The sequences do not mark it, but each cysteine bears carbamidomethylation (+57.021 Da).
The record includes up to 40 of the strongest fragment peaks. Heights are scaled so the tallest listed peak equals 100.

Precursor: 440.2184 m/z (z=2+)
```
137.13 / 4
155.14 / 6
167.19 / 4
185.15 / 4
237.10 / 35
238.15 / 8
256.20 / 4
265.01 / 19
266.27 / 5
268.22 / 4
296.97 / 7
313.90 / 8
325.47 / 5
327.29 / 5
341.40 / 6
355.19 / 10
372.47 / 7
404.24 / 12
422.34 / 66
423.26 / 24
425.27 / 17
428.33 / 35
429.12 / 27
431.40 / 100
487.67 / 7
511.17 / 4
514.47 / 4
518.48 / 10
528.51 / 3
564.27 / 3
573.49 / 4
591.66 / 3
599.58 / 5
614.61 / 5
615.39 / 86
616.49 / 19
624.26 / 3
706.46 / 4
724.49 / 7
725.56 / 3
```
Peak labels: y1+ +K(+8) = 155.14; y2+ +T = 256.20; y3+ +A = 327.29; y6+ +SNS = 615.39; b2+ +TY = 265.01; b6+ = 624.26; y1-H2O+ = 137.13; y5-NH3+ = 511.17; a2+ = 237.10; precursor-H2O++ = 431.40; y6+ iso1 = 616.49
Putative IDs:
1) TYSNSATK(+8) (near certain, 99%)
Mods: a heavy SILAC label on K8
Molecular formula: C30[13C]6H58N8[15N]2O15
Precursor mass error: -0.3 ppm
Cleavages seen: 4 of 7
Neutral mass: 878.422 Da
Residues the ladder does not order: T1-Y2, S3-S5

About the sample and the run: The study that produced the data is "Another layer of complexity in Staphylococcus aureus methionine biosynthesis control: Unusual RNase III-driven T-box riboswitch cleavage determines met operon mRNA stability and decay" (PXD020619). The sample comes from Staphylococcus aureus subsp. aureus str. Newman. Sample conditions: strain: Newman; material: cells; medium: chemically defined medium without methionine; treatment: methionine addition after methionine deprivation; dose: 10 mM methionine. Digestion enzyme: trypsin. Fragment m/z values are accurate only to about 0.5.